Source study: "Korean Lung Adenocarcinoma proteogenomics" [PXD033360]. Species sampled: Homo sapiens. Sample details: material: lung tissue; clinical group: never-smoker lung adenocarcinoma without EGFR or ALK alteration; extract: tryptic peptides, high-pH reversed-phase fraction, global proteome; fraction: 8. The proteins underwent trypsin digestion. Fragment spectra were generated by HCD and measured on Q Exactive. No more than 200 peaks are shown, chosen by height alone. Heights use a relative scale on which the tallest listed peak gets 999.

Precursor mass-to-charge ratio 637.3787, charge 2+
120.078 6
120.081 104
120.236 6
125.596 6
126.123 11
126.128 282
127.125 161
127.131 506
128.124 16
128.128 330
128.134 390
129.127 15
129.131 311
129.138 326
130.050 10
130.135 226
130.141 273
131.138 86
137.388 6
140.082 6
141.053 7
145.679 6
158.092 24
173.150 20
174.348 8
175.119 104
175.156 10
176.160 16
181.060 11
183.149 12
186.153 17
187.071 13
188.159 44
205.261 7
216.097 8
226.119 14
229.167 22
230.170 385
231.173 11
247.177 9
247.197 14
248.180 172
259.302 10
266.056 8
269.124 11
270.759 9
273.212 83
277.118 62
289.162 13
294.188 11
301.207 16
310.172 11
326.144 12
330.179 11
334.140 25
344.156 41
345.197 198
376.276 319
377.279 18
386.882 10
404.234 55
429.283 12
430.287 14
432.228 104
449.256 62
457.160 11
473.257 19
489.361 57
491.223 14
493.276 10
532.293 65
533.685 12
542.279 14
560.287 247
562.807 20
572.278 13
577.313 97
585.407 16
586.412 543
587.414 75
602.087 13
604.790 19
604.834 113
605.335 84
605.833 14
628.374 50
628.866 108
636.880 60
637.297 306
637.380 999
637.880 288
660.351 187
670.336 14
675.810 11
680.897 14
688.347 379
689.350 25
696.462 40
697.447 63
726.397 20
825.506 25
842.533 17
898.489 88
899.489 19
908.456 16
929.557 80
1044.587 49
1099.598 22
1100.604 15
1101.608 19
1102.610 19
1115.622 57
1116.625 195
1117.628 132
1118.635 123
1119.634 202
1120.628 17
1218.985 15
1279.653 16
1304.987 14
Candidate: (+229.16)-DSQQPIK(+229.16)
Conf.: almost certain
Modifications: a TMT 6/10/11-plex tag on the N-terminus and a TMT 6/10/11-plex tag on K7; Monoisotopic mass: 1272.7443 Da; Mass error: -1.2 ppm; Explained intensity: 73%; Bond coverage: 6 of 6; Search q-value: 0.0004; Protein: pre-mRNA 3' end processing protein WDR33 (WDR33, Q9C0J8); Taxon: Homo sapiens; Observed mass: 1272.743 Da; Order taken from the database: none
Peak assignments:
ion	m/z
reporter ion	126.12
reporter ion	126.13
reporter ion	127.13
reporter ion	127.13
reporter ion	128.12
reporter ion	128.13
reporter ion	128.13
reporter ion	129.13
reporter ion	129.13
reporter ion	129.14
reporter ion	130.14
reporter ion	130.14
reporter ion	131.14
internal SQ	216.10
internal QP	226.12
cleaved tag	230.17
cleaved tag isotope	231.17
internal SQQ-H2O	326.14
internal SQQ	344.16
b1	345.20
y1	376.28
y1 isotope	377.28
a2	404.23
b2	432.23
y2	489.36
a3	532.29
b3-H2O	542.28
b3	560.29
y3	586.41
y3 isotope	587.41
prec-H2O^2+	628.37
prec-NH3^2+	628.87
prec^2+	637.38
prec^2+ isotope	637.88
a4	660.35
b4-H2O	670.34
b4	688.35
b4 isotope	689.35
y4-H2O	696.46
y4-NH3	697.45
y5-NH3	825.51
y5	842.53
b6	898.49
b6 isotope	899.49
y6	929.56